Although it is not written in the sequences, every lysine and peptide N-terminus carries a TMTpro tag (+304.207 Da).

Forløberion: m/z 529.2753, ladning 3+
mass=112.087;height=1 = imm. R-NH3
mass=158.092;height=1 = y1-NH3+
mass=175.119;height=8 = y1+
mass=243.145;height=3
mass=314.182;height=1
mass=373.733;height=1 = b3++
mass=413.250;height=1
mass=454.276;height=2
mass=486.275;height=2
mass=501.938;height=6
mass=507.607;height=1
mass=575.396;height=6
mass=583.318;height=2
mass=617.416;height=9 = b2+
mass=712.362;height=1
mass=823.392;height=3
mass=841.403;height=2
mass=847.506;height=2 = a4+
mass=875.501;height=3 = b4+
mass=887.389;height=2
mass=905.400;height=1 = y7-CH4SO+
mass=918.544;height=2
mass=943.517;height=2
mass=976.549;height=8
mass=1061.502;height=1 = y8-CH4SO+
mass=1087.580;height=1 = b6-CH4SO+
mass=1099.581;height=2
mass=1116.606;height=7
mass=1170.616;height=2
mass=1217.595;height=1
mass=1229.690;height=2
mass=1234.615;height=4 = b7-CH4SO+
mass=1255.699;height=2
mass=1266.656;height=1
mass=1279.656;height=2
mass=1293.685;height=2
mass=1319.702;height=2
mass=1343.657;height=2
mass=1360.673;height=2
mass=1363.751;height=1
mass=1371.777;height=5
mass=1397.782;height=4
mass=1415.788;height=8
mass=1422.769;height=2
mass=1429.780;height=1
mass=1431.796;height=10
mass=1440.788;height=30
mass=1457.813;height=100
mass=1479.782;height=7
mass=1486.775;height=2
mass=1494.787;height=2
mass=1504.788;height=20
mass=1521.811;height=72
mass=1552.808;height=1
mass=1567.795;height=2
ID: RREEEM(ox)M(ox)IR
How sure: probable
Mods: oxidation on M6 and oxidation on M7
Monoisotopic mass: 1584.8037 Da
Error: +0.2 ppm
Matched intensity: 9%
Bonds covered: 4 of 8
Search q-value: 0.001
Protein match: Splicing factor, proline- and glutamine-rich (Sfpq, Q8VIJ6)
Protein's organism: Mus musculus
Stretches of unproven order: R1-R2, E5-I8

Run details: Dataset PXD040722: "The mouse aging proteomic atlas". organism=Mus musculus. Sample details: strain: C57BL/6J; genotype: wild type; mixed in run: ages 6, 15, 24 and 30 months. Enzyme used for proteolysis: trypsin. MS/MS acquired on Orbitrap Fusion Lumos.